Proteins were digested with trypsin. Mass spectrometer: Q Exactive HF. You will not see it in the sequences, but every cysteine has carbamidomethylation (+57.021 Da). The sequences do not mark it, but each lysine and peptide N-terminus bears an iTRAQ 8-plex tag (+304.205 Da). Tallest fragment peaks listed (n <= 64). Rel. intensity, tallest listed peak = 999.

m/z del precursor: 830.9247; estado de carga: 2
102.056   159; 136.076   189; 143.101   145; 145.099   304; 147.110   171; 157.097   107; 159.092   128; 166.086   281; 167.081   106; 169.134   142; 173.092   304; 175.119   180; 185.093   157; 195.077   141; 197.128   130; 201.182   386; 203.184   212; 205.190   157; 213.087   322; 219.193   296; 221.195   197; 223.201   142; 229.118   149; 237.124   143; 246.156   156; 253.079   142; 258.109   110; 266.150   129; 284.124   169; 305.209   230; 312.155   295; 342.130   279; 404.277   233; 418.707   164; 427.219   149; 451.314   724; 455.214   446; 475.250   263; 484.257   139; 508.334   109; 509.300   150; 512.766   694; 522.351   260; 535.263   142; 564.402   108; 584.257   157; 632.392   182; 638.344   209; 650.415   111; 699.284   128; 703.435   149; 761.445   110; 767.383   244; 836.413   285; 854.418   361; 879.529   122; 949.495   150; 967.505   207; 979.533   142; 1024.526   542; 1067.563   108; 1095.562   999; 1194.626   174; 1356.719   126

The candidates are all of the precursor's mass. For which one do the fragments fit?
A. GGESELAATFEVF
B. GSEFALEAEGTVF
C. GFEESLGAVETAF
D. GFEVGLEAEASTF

Answer: C
Matched fragment ions of the b and y series: 1 for A, 1 for B, 10 for C and 3 for D.

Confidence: 99%
Peaks accounted for: y1 166.086, y2 237.124, b2 509.300, b3 638.344, b4 767.383, b5 854.418, b6 967.505, b7 1024.526, b8 1095.562, b9 1194.626, b5-H2O 836.413, b6-H2O 949.495, a8 1067.563, imm E 102.056